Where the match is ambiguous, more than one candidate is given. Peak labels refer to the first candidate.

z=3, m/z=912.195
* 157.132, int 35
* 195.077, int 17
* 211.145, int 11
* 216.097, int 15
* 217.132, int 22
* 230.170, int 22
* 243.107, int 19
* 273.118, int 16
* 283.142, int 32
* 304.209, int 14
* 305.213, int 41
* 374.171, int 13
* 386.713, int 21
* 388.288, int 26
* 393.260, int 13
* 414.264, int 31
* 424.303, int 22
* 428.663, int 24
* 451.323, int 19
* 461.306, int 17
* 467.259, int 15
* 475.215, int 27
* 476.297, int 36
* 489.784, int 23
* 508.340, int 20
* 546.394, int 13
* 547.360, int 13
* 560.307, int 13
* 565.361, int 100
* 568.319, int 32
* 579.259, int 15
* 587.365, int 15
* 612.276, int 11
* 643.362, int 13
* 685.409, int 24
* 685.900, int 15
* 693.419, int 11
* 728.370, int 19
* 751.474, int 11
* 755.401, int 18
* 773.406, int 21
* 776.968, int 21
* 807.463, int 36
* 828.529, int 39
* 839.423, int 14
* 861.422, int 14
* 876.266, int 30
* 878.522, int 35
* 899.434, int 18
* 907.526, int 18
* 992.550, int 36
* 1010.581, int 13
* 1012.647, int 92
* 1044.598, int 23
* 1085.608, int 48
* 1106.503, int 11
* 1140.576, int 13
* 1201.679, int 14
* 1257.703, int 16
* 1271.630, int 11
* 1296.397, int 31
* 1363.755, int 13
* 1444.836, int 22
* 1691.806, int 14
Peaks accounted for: a2 (157.132) | internal QGG (243.107) | intact tag (305.213) | internal PFE (374.171) | y1 (451.323) | b5 (467.259) | internal PFET (475.215) | y2 (508.340) | y3 (565.361) | y8^2 (568.319) | y4 (693.419) | y5 (807.463) | internal PGQLK(+304.21) (828.529) | b7 (1012.647) | b17^2 (1085.608)
Peptide: ALPGQLK(+304.21)PFETLLSQNQGGK(+304.21) - 90%
Theoretical neutral mass: 2733.5674 Da
Explained intensity: 37%
Bonds covered: 8 of 19
Taxon: Homo sapiens
Neutral mass: 2733.563 Da
Residues the ladder does not order: A1-Q5, L6-K7, P8-L12, L13-Q15

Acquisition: The sample comes from Homo sapiens. The sample: run type: fraction series; material: spinal cord tissue; extract: high-pH reversed-phase peptide fraction; fraction: 25. The proteins had been digested by trypsin. Measured on Orbitrap Astral (HCD).